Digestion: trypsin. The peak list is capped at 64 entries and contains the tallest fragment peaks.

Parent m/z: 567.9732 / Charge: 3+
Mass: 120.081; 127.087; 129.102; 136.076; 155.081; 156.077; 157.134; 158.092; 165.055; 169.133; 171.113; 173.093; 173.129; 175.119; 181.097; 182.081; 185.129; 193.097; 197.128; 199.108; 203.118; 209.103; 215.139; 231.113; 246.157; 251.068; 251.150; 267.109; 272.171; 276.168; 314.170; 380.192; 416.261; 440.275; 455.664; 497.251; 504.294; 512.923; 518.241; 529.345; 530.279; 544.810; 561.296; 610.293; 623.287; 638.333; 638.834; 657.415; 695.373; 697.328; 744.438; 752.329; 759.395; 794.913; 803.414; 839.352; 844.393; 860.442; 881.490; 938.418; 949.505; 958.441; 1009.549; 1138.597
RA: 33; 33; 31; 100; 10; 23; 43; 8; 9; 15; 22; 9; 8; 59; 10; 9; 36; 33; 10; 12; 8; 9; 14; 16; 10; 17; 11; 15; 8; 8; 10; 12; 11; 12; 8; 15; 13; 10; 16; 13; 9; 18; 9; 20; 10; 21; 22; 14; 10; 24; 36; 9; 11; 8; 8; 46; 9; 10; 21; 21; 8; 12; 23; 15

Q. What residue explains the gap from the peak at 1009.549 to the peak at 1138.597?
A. It works out to 129.048, which fits glutamate (E) (residue mass 129.043).

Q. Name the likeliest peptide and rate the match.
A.
1) LAELHEQHSQLLQR (99%)

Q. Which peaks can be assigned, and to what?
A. 175.119 (y_1), 416.261 (y_3), 529.345 (y_4), 744.438 (y_6), 881.490 (y_7), 1009.549 (y_8), 1138.597 (y_9), 638.333 (y_10^2), 759.395 (y_12^2), 794.913 (y_13^2), 530.279 (y_13^3), 185.129 (b_2), 314.170 (b_3), 158.092 (y_1-NH3), 803.414 (b_7-H2O), 157.134 (a_2), 380.192 (internal ELH), 638.834 (y_10^2+i)